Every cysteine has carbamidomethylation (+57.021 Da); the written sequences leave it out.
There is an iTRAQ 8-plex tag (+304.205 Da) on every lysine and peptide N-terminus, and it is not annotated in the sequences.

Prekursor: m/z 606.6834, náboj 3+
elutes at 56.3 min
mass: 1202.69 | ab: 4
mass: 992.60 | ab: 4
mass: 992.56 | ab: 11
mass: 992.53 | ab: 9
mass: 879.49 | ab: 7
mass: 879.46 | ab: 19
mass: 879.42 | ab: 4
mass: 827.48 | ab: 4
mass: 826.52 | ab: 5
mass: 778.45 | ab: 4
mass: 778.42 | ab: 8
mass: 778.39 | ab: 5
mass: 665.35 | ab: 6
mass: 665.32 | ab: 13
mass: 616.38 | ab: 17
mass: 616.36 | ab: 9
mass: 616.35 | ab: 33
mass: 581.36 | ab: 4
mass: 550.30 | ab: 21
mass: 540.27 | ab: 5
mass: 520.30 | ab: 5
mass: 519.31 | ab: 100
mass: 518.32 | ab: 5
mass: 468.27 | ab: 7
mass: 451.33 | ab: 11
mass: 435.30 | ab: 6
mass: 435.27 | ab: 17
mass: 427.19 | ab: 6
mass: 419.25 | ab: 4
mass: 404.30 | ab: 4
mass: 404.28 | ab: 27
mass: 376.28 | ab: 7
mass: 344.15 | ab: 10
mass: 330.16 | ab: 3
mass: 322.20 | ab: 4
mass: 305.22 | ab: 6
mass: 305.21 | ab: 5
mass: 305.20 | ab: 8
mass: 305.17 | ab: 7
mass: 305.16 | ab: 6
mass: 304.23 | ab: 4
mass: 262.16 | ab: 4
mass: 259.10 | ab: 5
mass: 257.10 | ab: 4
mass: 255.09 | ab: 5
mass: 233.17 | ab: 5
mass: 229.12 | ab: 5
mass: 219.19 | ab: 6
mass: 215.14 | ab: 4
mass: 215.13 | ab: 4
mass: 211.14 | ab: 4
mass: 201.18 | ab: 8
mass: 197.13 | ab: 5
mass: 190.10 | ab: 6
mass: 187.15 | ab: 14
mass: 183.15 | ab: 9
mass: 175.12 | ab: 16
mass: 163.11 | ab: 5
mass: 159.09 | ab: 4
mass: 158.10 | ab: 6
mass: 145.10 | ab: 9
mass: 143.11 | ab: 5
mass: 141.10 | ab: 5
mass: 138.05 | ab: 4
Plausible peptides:
- VDPPILTLDDLFR | 99%
Molecular formula: C77[13C]7H136N19[15N]O24; Calculated monoisotopic mass: 1817.0242 Da; Precursor mass error: +2.3 ppm; Intensity explained: 48%; Bonds covered: 10 of 12; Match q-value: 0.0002; Residues the ladder does not order: P4-I5, L11-F12
Marked peaks:
  158.10 y(1)-17
  175.12 y(1)
  183.15 PI-28 internal
  211.14 PI internal
  305.16 y(2)-17
  305.21 whole tag
  376.28 a(1)
  404.28 b(1)
  435.27 y(3)
  519.31 b(2)
  550.30 y(4)
  616.36 b(3)
  665.32 y(5)
  778.42 y(6)
  879.46 y(7)
  992.53 y(8)
  1202.69 y(10)

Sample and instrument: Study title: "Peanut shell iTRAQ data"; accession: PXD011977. Species sampled: Arachis hypogaea. Proteins were proteolysed with trypsin. Spectra were acquired on TripleTOF 5600.